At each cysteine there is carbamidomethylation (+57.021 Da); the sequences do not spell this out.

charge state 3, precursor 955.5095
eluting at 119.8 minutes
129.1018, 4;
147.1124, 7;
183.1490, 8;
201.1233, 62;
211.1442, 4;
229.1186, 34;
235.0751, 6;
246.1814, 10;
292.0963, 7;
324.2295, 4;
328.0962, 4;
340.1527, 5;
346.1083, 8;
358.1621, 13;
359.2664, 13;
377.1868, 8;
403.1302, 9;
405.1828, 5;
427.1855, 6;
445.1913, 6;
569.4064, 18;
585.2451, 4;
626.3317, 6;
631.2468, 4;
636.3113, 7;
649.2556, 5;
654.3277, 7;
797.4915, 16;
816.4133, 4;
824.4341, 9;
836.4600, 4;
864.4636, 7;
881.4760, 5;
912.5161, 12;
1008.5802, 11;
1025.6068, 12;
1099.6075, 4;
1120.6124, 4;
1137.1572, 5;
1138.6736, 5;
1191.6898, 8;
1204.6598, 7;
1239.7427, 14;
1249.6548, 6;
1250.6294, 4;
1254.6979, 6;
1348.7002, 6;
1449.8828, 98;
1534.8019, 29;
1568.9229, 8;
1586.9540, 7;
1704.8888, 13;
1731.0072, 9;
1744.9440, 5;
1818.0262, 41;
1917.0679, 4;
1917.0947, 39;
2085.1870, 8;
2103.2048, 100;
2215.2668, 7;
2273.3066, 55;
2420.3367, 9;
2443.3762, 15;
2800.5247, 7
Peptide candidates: {"DLESM(ox)GISVVSGSHPLTLLDNNPIIVK": "near certain, 99%"}
Modifications: oxidation on M5
Elemental formula: C125H210N32O42S
Calculated monoisotopic mass: 2863.5001 Da
Precursor error: +2.3 ppm
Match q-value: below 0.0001
Precursor neutral mass: 2863.507 Da
Peak identities:
y(1)	147.11
y(2)	246.18
y(3)	359.27
y(5)	569.41
y(7)	797.49
y(8)	912.52
y(9)	1025.61
y(10)	1138.67
y(11)	1239.74
y(13)	1449.88
y(14)	1586.95
y(16)	1731.01
y(17)	1818.03
y(18)	1917.07
y(19)^2	1008.58
y(20)	2103.20
y(22)	2273.31
y(22)^2	1137.16
y(23)	2420.34
y(24)^3	836.46
b(2)	229.12
b(3)	358.16
b(4)	445.19
b(6)	649.26
y(1)-18	129.10
y(14)-18	1568.92
y(20)-18	2085.19
y(24)-64	2443.38
b(3)-18	340.15
b(4)-18	427.19
b(6)-18	631.25
a(2)	201.12
PL-28 internal	183.15
PL internal	211.14
SM(ox) internal	235.08
SM(ox)G internal	292.10
PII internal	324.23
SM(ox)GI internal	405.18

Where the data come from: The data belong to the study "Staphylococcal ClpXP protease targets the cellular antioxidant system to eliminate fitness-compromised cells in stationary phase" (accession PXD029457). The sample derives from Staphylococcus aureus. The proteins were cleaved with trypsin. The experiment used Orbitrap Fusion Lumos as its mass spectrometer.